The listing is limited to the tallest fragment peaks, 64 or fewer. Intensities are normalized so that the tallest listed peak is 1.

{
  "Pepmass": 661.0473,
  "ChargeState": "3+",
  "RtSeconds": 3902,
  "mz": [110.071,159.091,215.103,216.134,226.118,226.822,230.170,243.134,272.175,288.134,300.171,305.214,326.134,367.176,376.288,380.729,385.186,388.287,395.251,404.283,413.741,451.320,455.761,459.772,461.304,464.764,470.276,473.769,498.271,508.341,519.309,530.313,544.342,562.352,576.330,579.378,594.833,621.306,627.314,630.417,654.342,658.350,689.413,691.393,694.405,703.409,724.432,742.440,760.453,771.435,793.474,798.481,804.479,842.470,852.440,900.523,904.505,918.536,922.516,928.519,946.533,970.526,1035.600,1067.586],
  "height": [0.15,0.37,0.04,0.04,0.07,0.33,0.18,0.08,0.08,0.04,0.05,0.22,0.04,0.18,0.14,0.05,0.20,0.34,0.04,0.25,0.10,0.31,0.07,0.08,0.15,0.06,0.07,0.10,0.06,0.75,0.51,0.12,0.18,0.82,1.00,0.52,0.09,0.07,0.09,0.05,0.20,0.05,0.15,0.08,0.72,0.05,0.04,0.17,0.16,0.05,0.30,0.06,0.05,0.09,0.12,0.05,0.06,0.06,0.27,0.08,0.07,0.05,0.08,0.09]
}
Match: EK(tmtpro)PTWLEVDAGK(tmtpro)
Confidence in the match: high, 99%
Modifications: a TMTpro tag on K2 and a TMTpro tag on K12; Theoretical neutral mass: 1980.1177 Da; Error: +1.2 ppm; Share of listed intensity explained: 57%; Backbone bonds with an ion: 9 of 11; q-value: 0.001; Precursor neutral mass: 1980.120 Da
Explained peaks: y(1) (451.320); y(2) (508.341); y(3) (579.378); y(4) (694.405); y(5) (793.474); y(6) (922.516); y(7) (1035.600); b(2) (562.352); b(4) (760.453); b(4)++ (380.729); b(5) (946.533); b(5)++ (473.769); b(6)++ (530.313); b(7)++ (594.833); y(6)-H2O (904.505); b(2)-H2O (544.342); b(4)-H2O (742.440); b(5)-H2O (928.519); b(5)-H2O++ (464.764); a(5) (918.536); int VD (215.103); int LE (243.134); int WL-CO (272.175); int TW (288.134); int WL (300.171); int PTW-H2O (367.176); int PTW (385.186); int PTWL (498.271); int PTWLE (627.314); immonium W (159.091); cleaved tag (305.214)

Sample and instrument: The protease here was trypsin. Instrument for these spectra: Orbitrap Fusion Lumos.